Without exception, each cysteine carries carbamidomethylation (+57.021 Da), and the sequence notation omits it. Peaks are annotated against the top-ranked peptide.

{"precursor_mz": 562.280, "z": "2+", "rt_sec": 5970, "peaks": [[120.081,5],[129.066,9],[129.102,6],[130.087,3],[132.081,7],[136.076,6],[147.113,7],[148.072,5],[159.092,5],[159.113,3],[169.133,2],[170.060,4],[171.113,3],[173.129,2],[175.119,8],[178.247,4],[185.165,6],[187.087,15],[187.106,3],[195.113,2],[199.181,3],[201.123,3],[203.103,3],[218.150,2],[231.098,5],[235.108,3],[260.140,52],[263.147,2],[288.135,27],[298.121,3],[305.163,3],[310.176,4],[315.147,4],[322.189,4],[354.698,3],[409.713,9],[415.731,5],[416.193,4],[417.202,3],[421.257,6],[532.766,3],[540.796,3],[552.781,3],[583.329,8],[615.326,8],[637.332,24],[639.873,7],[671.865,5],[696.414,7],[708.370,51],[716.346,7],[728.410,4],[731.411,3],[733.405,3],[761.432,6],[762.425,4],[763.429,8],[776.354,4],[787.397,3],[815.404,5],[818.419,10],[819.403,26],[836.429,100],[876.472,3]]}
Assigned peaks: y1 (175.119), y2 (322.189), y3 (421.257), y5 (637.332), y6 (708.370), y7 (836.429), b2 (288.135), b3 (416.193), y2-NH3 (305.163), y7-H2O (818.419), y7-NH3 (819.403), y7-H2O++ (409.713), a2 (260.140), internal-WQ (315.147), imm(F) (120.081), imm(W) (159.092)
Likeliest peptide: TWQASEVFR
Conf.: very high, 99%
Could also be: -
Chemical formula: C51H74N14O15 | Calculated mass: 1122.5458 Da | Explained intensity: 61% | Backbone bonds with an ion: 6 of 8 | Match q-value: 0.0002 | From protein: TOG domain-containing protein (gcn-1, B3CJ34) | Neutral mass: 1122.545 Da

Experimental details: Biological source: Caenorhabditis elegans. Conditions of this sample: material: whole body; genotype: wild type; treatment: Pseudomonas lurida MYb11; time: 12 h post L4 (young adult); medium: peptone-free medium plates. The digestion used trypsin. Acquired on Orbitrap Fusion Lumos with HCD.